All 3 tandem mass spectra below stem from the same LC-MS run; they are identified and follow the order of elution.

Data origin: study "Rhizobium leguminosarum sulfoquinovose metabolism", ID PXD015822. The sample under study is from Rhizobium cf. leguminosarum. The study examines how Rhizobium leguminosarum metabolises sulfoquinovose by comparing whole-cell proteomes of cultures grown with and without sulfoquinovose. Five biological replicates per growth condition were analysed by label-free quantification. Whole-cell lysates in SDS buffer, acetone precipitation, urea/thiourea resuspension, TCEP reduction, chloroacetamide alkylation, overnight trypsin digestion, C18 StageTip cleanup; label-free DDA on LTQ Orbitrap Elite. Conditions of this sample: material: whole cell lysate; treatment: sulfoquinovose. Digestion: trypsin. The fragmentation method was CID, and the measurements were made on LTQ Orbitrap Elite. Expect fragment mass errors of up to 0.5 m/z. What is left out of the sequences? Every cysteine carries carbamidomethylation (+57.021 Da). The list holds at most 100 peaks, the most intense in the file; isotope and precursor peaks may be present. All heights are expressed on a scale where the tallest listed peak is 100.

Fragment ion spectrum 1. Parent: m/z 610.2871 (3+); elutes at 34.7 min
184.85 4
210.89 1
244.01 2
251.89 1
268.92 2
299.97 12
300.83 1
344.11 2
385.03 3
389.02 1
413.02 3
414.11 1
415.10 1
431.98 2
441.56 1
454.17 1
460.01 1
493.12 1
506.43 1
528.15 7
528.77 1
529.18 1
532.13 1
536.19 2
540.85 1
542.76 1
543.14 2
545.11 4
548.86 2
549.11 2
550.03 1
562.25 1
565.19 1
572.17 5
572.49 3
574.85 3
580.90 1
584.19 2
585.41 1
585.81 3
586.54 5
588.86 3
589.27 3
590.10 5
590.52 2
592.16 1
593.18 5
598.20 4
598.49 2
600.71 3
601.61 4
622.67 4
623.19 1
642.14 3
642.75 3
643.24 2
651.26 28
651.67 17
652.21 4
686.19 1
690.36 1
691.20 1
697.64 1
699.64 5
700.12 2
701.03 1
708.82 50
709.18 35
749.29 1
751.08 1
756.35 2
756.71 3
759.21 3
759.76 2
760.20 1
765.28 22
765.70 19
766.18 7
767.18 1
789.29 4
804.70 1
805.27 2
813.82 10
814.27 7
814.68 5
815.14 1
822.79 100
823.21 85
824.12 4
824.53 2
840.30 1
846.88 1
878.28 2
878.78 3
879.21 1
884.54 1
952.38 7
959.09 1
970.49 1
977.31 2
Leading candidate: ALDLDGTCTGEHGIGQGK, 99%
Calculated monoisotopic mass: 1827.8421 Da
Intensity explained: 40%
Fragment matches: 299.97 is b3 | 528.15 is b5 | 572.49 is y11++ | 651.26 is y13++ | 708.82 is y14++ | 765.28 is y15++ | 813.82 is b16++ or y16-H2O++ | 822.79 is y16++

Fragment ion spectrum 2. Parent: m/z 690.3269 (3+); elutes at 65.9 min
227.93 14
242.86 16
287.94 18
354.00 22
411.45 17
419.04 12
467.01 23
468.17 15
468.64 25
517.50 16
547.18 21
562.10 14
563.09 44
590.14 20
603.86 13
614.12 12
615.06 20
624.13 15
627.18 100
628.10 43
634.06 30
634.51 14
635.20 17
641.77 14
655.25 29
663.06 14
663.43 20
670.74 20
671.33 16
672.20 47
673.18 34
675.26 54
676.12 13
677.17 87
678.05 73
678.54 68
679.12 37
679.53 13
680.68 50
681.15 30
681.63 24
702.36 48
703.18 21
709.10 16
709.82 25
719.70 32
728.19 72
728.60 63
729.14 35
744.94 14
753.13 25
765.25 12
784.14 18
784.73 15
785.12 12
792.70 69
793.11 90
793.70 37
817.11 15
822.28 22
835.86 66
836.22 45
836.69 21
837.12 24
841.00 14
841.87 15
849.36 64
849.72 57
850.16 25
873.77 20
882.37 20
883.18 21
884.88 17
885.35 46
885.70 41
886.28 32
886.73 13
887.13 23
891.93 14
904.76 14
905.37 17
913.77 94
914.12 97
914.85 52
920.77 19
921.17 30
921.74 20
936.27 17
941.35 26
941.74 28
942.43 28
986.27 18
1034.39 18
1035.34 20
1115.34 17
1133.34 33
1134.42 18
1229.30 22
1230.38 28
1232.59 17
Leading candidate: EIELEDKFENM[+15.9949]GAQMLR, 90%; EIELEDKFENMGAQM[+15.9949]LR, 5%
Calculated monoisotopic mass: 2067.9605 Da
Intensity explained: 18%
Fragment matches for the leading candidate: 468.64 is y8++ | 547.18 is y4 | 670.74 is y11++ | 675.26 is y6 | 676.12 is y6 M+1 | 728.19 is y12++ | 793.11 is y13++ | 822.28 is y7 | 849.36 is y14++ | 914.12 is y15++ | 936.27 is y8 | 1133.34 is b9 | 1134.42 is b9 M+1

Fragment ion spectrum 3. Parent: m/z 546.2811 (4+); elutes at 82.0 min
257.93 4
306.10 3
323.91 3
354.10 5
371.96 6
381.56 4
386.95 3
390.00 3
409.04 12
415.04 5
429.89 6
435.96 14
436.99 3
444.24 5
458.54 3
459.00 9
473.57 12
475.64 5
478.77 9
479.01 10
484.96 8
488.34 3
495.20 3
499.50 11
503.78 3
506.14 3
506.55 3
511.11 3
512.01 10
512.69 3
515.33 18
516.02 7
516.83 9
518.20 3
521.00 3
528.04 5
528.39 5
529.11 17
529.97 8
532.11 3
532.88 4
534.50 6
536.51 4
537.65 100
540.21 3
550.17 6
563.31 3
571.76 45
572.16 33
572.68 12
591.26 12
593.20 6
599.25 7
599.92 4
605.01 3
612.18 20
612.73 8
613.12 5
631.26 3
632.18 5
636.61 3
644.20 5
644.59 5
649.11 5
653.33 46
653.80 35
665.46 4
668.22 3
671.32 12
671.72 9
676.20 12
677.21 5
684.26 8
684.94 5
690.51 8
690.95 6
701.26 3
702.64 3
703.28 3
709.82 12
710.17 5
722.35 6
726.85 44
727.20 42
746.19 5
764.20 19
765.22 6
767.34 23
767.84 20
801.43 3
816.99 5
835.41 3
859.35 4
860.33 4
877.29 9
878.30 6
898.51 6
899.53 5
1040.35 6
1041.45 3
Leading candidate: LGSEYVDLYLIHWPSPHR, 99%
Calculated monoisotopic mass: 2181.1007 Da
Intensity explained: 26%
Fragment matches: 409.04 is y3 | 435.96 is y10+++ | 459.00 is y7++ | 512.01 is b9-H2O++ or y12+++ | 515.33 is y8++ | 550.17 is b5 | 571.76 is y9++ | 653.33 is y10++ | 671.72 is y16+++ | 690.51 is y17+++ | 709.82 is y11++ | 764.20 is b7 | 765.22 is b7 M+1 | 767.34 is y12++ | 877.29 is b8 | 878.30 is b8 M+1